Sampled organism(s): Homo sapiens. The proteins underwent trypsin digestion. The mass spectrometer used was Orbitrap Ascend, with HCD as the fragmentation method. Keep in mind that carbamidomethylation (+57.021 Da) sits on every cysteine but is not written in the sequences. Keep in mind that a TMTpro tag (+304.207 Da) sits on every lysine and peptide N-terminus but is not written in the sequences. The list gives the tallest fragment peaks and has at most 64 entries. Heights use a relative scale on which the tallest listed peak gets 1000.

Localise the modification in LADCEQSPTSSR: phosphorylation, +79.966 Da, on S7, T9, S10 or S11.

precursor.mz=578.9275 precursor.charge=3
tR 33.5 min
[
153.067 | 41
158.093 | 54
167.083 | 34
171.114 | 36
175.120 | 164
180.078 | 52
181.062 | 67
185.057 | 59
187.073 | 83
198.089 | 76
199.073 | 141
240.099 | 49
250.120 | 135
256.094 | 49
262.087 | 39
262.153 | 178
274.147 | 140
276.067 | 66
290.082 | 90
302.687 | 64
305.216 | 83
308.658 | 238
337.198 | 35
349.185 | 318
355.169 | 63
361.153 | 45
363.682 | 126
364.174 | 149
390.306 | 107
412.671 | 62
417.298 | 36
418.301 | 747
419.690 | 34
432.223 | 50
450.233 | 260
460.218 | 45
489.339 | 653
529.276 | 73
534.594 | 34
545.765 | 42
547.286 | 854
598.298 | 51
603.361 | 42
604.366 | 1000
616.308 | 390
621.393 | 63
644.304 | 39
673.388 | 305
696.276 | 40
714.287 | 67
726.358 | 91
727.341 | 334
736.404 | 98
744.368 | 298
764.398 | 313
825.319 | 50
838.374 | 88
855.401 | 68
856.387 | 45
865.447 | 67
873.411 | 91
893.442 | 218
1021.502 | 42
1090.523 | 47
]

The signal assigned to y5++ at 274.147, y4 at 450.233 and y5 at 547.286 is compatible with S7 and not with T9. With the modification on S7 there is a fit to y3 at 349.185, y4 at 450.233 and y5 at 547.286; with it on S10 there is not. y3 at 349.185, y4 at 450.233 and y5 at 547.286 can be matched with the modification on S7, but not with it on S11. The modified residue is S7: LADCEQS[Phospho]PTSSR.

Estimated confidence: firm
Peaks accounted for: y1-NH3 158.093; y1 175.120; int(AD) 187.073; int(CE-CO) 262.087; y2 262.153; y5++ 274.147; int(DC) 276.067; int(CE) 290.082; whole tag 305.216; y6-H3PO4++ 308.658; y3 349.185; a1 390.306; y7-H2O++ 412.671; b1 418.301; y4-H2O 432.223; y4 450.233; b2 489.339; y5-H2O 529.276; y5 547.286; b3 604.366; y6-H3PO4 616.308; y6-H2O 696.276; y6 714.287; a4 736.404; y7-H3PO4 744.368; b4 764.398; y7-NH3 825.319; a5 865.447; y8-H3PO4 873.411; b5 893.442; b6 1021.502; b7-H3PO4 1090.523